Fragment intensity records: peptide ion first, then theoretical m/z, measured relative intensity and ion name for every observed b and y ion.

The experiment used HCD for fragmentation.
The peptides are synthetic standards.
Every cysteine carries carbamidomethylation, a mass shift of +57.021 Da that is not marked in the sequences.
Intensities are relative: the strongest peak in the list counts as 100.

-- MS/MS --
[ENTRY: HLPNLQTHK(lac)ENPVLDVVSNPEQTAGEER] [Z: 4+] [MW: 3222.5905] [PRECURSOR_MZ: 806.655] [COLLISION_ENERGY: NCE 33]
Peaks
175.12   40 y1
251.15   53 b2
304.16   7 y2
462.24   9 b11^3+
490.23   15 y4
494.59   4 b12^3+
508.74   29 y9^2+
561.26   12 y5
565.76   4 y10^2+
635.83   6 b10^2+
662.31   23 y6
692.85   100 b11^2+
703.39   4 b6
741.38   19 b12^2+
790.37   32 y7
790.91   38 b13^2+
847.45   14 b14^2+
904.97   89 b15^2+
919.41   13 y8
941.50   7 b8
954.50   27 b16^2+
1016.46   84 y9
1104.57   6 b19^2+
1130.51   14 y10
1217.54   32 y11
1316.61   5 y12
1384.70   16 b11

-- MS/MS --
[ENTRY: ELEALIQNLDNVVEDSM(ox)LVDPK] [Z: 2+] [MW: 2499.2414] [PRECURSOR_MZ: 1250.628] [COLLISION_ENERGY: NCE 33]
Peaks
147.11   14 y1
243.13   30 b2
244.17   100 y2
359.19   22 y3
372.18   22 b3
443.21   48 b4
458.26   14 y4
556.30   31 b5
571.34   12 y5
669.38   15 b6
1049.48   11 y9
1148.55   23 y10
1476.69   13 y13

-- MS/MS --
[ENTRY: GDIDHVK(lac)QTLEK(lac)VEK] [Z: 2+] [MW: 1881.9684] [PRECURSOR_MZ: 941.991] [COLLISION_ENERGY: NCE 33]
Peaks
147.11   49 y1
173.06   6 b2
276.16   42 y2
286.14   15 b3
375.22   46 y3
401.17   4 b4
533.76   5 b9^2+
538.23   97 b5
575.34   54 y4
637.29   91 b6
654.83   5 b11^2+
704.38   33 y5
741.91   54 y11^2+
754.88   5 b12^2+
799.43   15 y12^2+
804.42   6 b13^2+
817.47   14 y6
837.41   57 b7
855.97   20 y13^2+
918.51   28 y7
965.47   38 b8
1046.57   37 y8
1066.52   24 b9
1179.60   25 b10
1246.69   100 y9
1308.64   89 b11
1345.76   45 y10
1482.82   8 y11
1508.76   32 b12
1597.84   8 y12
1607.83   14 b13
1736.87   6 b14

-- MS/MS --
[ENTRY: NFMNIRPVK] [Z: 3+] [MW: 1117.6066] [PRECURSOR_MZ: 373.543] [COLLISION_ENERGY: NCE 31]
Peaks
147.11   43 y1
172.12   3 y3^2+
246.18   6 y2
250.17   7 y4^2+
262.12   4 b2
306.71   15 y5^2+
343.23   21 y3
363.73   100 y6^2+
393.16   1 b3
429.25   92 y7^2+
486.76   1 b8^2+
499.34   12 y4
502.79   19 y8^2+
612.42   13 y5
726.46   28 y6
857.50   5 y7

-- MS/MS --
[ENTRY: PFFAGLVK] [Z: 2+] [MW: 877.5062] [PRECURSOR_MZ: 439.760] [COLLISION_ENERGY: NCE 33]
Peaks
147.11   57 y1
245.13   57 b2
246.18   63 y2
359.27   11 y3
392.20   13 b3
416.29   31 y4
487.32   44 y5
520.26   21 b5
633.34   8 b6
634.39   100 y6
781.46   84 y7

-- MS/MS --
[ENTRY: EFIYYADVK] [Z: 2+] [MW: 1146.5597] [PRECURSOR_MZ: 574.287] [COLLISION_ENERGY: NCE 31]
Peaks
147.11   96 y1
246.18   63 y2
277.12   36 b2
361.21   22 y3
379.69   4 y6^2+
390.20   5 b3
432.25   32 y4
509.77   2 y8^2+
595.31   64 y5
716.33   1 b5
758.37   100 y6
787.37   1 b6
871.46   24 y7
1001.46   1 b8
1018.52   3 y8

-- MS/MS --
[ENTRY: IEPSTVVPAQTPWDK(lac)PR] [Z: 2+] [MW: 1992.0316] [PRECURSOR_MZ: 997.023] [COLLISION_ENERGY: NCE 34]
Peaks
175.12   4 y1
243.13   4 b2
272.17   4 y2
427.22   1 b4
472.29   22 y3
528.27   1 b5
587.31   1 y4
627.33   3 b6
634.33   3 y10^2+
683.86   1 y11^2+
726.40   2 b7
773.39   1 y5
870.45   11 y6
971.49   5 y7
1099.55   2 y8
1170.59   3 y9
1267.64   100 y10
1366.71   20 y11
1465.78   3 y12
1566.83   1 y13
1653.86   1 y14
1750.91   1 y15